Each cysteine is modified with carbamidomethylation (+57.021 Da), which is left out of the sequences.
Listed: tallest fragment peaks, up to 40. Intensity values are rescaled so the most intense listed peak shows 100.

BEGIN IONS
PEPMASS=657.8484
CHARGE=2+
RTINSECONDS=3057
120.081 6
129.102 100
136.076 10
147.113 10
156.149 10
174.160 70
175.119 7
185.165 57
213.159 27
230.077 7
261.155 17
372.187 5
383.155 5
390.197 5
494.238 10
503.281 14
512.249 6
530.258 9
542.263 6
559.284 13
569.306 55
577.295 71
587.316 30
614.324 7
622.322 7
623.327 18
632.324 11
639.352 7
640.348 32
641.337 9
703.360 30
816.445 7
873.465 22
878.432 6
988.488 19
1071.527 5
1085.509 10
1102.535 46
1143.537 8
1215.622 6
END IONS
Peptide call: VLNDGLAELENK
Conf.: 99%
Modifications: none
Formula: C56H95N15O21
Calculated mass: 1313.6827 Da
Bonds covered: 11 of 11
Measured neutral mass: 1313.682 Da
Labelled peaks: 129.102 = y1-H2O, 147.113 = y1, 185.165 = a2, 213.159 = b2, 261.155 = y2, 372.187 = y3-H2O, 390.197 = y3, 503.281 = y4, 632.324 = y5, 703.360 = y6, 816.445 = y7, 873.465 = y8, 988.488 = y9, 1085.509 = y10-NH3, 1102.535 = y10, 1215.622 = y11

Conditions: The protease used was trypsin. Data acquired on Q Exactive HF.